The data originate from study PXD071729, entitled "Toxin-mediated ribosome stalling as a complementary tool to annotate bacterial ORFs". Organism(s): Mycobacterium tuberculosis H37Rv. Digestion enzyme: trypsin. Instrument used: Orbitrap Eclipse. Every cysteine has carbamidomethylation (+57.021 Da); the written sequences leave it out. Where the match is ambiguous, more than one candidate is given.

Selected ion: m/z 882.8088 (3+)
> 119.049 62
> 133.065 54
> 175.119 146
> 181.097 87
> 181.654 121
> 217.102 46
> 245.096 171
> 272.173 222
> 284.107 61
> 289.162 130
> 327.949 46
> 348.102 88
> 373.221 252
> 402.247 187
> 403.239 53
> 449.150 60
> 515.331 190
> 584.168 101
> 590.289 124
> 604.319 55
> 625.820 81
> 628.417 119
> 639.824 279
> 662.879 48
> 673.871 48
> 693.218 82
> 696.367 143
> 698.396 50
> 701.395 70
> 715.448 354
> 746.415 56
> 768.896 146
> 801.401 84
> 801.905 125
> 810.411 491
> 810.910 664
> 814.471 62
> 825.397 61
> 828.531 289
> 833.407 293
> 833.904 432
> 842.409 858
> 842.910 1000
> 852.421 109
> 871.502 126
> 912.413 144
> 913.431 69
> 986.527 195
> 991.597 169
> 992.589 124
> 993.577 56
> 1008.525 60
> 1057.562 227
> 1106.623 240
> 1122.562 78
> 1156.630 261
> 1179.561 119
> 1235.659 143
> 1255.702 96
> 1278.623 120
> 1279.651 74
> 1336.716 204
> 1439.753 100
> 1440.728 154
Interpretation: ADIDREPDPIGVLVVADGLNTLTPR
Estimated probability: 0.99
Lower-ranked matches: nothing close
Mods: none
Chemical formula: C115H192N32O39
Calculated monoisotopic mass: 2645.4024 Da
Precursor error: +0.8 ppm
Share of listed intensity explained: 24%
Bond coverage: 14 of 24
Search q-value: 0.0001
Source protein: Conserved alanine rich protein (Rv2728c, I6X579)
Residues whose order the peaks leave open: A1-D8, P9-I10, N20-L22
Peak identities:
y(1): 175.12
y(2): 272.17
y(3): 373.22
b(11)++: 590.29
b(12)++: 639.82
b(13)++: 696.37
y(6): 701.40
y(7): 814.47
y(8): 871.50
b(8): 912.41
y(9): 986.53
y(10): 1057.56
b(10): 1122.56
y(11): 1156.63
b(11): 1179.56
y(12): 1255.70
b(12): 1278.62